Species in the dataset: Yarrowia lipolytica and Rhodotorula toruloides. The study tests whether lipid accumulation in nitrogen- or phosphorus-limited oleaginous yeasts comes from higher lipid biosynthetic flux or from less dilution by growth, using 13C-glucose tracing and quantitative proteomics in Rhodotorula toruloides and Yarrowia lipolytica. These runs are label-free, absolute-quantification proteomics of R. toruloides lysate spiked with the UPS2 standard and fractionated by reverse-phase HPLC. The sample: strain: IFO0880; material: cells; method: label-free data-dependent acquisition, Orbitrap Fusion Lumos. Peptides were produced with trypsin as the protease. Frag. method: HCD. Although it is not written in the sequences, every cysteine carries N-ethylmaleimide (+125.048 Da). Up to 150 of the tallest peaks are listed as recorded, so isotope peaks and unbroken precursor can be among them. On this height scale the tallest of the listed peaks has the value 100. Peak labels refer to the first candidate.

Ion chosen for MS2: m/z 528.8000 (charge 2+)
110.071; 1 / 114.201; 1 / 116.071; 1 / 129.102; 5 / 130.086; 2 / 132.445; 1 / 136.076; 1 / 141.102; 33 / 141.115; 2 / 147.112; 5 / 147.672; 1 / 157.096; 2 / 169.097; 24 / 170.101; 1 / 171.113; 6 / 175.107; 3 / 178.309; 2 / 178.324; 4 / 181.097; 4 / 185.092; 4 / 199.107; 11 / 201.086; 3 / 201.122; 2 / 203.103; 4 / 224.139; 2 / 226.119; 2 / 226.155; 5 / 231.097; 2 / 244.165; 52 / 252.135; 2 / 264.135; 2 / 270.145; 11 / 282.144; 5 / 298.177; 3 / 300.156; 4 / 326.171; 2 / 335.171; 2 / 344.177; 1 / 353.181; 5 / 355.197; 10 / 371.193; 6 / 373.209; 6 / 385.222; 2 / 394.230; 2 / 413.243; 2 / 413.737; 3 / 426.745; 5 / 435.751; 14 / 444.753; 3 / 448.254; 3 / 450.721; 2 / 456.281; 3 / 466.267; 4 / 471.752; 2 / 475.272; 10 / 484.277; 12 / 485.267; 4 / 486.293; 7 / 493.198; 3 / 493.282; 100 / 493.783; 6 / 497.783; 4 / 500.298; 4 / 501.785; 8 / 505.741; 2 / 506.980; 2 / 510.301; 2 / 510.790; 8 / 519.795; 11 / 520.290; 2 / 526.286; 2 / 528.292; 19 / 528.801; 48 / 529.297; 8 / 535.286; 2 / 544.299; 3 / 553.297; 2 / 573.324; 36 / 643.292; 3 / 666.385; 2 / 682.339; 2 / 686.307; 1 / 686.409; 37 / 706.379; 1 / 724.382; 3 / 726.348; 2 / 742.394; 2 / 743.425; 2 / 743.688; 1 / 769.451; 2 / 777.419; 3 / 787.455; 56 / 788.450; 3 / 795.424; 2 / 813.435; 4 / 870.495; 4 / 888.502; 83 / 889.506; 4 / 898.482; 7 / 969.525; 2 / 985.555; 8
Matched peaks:
y1-H2O: 129.10
y1-NH3: 130.09
a2: 141.10
y1: 147.11
b2: 169.10
b2 M+1: 170.10
internal PT-CO: 171.11
internal TT-CO: 175.11
internal PT-H2O: 181.10
internal TT-H2O: 185.09
internal PT: 199.11
internal LS: 201.12
internal TT: 203.10
y2-H2O: 226.16
y2: 244.17
b3-H2O: 252.14
b3: 270.15
internal PTT-H2O: 282.14
internal PTT: 300.16
b4-H2O: 353.18
y3-H2O: 355.20
b4: 371.19
y3: 373.21
y7-H2O(2+): 385.22
y7(2+): 394.23
y8-H2O(2+): 435.75
y8(2+): 444.75
a5: 456.28
b5-H2O: 466.27
b5: 484.28
y4: 486.29
y9(2+): 493.28
y9(2+) M+1: 493.78
precursor-H2O(2+): 519.80
precursor-NH3(2+): 520.29
precursor(2+): 528.80
b6-H2O: 553.30
y5: 573.32
b7-H2O: 666.39
y6: 686.41
y7-H2O: 769.45
y7: 787.46
b8-H2O: 795.42
b8: 813.44
y8-H2O: 870.50
y8: 888.50
y8 M+1: 889.51
y9: 985.56
Call: APTTLSIEPK (prob. 0.99)
Modified residues: none
Precursor mass error: -0.8 ppm
Explained intensity: 81%
Bonds covered: 9 of 9
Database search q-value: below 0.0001
Organism: Rhodotorula toruloides
Neutral mass: 1055.585 Da